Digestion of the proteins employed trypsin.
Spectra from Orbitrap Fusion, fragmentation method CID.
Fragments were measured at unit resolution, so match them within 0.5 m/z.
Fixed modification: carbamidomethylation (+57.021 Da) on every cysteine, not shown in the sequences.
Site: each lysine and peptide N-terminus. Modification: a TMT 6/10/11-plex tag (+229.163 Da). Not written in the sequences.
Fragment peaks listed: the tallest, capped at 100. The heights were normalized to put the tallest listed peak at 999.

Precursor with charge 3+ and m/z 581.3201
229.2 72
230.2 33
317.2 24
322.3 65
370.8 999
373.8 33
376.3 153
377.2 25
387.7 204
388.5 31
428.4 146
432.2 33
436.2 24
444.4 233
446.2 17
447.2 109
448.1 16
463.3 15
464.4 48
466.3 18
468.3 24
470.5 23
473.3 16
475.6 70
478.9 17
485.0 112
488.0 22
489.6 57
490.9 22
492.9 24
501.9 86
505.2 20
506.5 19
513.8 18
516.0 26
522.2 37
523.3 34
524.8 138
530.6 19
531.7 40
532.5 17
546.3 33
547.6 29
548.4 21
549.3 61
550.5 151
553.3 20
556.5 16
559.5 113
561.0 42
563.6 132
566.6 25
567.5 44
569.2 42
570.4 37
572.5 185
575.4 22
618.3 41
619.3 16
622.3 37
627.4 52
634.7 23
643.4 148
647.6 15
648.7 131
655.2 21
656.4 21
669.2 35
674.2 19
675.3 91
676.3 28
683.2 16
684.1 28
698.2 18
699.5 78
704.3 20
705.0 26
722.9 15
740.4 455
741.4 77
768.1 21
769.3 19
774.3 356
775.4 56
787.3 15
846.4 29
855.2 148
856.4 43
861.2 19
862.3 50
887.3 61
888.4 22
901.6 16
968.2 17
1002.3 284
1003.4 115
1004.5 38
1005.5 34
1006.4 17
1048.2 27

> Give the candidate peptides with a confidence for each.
{"TTWGVLDPPVGNTR": "almost certain, 99%"}

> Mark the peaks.
y7(2+) = 370.8, b5(2+) = 387.7, y8(2+) = 428.4, b2 = 432.2, b6(2+) = 444.4, y4 = 447.2, y4+i = 448.1, y9(2+) = 485.0, b7(2+) = 501.9, y5 = 546.3, b8(2+) = 550.5, b3 = 618.3, b3+i = 619.3, y6 = 643.4, b10(2+) = 648.7, b4 = 675.3, b4+i = 676.3, y7 = 740.4, y7+i = 741.4, b5 = 774.3, b5+i = 775.4, y8 = 855.2, y8+i = 856.4, b6 = 887.3, b6+i = 888.4, b7 = 1002.3, b7+i = 1003.4

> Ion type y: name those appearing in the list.
y4, y5, y6, y7, y8 and y9.